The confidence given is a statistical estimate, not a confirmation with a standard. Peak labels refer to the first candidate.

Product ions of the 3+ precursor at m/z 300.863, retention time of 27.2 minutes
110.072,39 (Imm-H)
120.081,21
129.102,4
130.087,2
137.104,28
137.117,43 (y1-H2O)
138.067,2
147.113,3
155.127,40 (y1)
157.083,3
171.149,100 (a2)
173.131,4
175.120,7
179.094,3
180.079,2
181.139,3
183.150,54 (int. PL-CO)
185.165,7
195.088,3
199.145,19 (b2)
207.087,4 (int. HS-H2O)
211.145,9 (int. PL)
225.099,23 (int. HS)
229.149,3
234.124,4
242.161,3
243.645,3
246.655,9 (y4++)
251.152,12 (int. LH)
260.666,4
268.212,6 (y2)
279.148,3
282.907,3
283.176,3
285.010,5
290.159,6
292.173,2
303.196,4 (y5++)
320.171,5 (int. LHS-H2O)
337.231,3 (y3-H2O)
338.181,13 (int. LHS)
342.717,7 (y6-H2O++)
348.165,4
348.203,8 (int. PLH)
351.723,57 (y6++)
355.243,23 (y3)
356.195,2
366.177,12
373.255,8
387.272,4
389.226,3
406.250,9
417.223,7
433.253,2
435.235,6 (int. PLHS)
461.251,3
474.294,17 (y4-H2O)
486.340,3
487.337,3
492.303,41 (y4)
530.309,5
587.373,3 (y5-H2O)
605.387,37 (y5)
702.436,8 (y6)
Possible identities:
  VVPLHSLK(+8) (secure)
Molecular formula: C36[13C]6H73N9[15N]2O10
Cleavages seen: 6 of 7
Observed mass: 899.567 Da
Order not fixed by the main ion series: none

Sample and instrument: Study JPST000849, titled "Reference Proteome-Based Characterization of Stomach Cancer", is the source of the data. Sampled organism(s): Homo sapiens. Sample conditions: strain: SNU-1; material: cells; health: stomach cancer; fraction: fraction 7. Enzymatic digestion was performed using trypsin. Recorded with HCD fragmentation (instrument: Q Exactive).